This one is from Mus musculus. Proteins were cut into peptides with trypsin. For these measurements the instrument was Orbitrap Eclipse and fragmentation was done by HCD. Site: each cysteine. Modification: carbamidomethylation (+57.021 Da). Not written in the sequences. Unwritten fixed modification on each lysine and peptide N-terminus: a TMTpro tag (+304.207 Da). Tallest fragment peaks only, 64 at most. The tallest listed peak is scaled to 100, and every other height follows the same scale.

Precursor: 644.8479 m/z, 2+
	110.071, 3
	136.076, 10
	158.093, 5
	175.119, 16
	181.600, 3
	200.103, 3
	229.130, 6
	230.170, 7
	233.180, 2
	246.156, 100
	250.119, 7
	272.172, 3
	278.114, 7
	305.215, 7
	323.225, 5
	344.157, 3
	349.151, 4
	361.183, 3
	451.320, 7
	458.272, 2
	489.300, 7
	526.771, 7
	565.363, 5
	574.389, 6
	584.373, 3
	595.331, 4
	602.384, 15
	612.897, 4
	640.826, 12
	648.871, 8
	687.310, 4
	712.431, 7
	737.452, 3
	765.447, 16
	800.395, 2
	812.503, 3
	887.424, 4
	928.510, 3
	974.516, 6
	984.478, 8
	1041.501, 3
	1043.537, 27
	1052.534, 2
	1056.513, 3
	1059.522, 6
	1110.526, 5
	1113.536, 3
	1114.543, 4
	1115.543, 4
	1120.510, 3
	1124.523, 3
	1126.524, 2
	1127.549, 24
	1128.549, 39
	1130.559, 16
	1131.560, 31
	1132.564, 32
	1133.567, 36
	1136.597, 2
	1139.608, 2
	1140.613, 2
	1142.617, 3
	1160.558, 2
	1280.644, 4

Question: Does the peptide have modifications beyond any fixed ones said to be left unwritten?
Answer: No, nothing to report.

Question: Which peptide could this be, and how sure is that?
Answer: PSLYYDAR
Conf.: 0.99

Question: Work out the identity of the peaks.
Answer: y1 175.119; y2 246.156; y3 361.183; y5 687.310; y5++ 344.157; y6 800.395; y7 887.424; b2 489.300; b3 602.384; b4 765.447; b5 928.510; b6 1043.537; y1-NH3 158.093; y2-NH3 229.130; b3-H2O 584.373; a3 574.389; a4 737.452; imm. Y 136.076; intact tag 305.215

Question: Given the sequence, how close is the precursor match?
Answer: The calculated m/z equals 644.8465; accordingly, the error equals +2.2 ppm.

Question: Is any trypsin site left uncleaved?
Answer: No, none.

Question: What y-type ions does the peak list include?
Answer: y1, y2, y3, y5, y6 and y7.